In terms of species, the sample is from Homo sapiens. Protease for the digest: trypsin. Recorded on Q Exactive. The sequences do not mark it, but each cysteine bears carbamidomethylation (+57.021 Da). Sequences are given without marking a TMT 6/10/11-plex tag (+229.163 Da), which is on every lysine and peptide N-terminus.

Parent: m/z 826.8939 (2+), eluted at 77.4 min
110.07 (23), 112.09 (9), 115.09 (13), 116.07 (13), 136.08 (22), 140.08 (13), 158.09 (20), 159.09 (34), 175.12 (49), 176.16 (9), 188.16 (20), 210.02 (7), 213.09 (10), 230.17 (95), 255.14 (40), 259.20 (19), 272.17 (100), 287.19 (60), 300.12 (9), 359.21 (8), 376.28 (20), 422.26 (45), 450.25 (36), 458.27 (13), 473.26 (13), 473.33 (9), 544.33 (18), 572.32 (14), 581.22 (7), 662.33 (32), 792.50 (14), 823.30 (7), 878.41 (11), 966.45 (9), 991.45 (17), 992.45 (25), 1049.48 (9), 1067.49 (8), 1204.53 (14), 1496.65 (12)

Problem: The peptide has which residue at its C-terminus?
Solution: R = arginine.

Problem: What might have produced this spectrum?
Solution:
1) GYPDSESTWEPR, 99%

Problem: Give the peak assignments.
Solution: imm R-NH3 112.09, imm Y 136.08, y1-NH3 158.09, imm W 159.09, y1 175.12, int(PD) 213.09, intact tag 230.17, y2-NH3 255.14, a1 259.20, y2 272.17, b1 287.19, int(PDS) 300.12, a2 422.26, b2 450.25, b4 662.33, b6 878.41, y8 991.45

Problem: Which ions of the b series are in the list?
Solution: b1, b2, b4 and b6.

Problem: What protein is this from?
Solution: Histone-lysine N-methyltransferase SUV39H1 (SUV39H1, O43463), residues 66 to 77.

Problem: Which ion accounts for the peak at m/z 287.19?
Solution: m/z 287.19 is identified as b1, representing the first residue (G), charge 1+.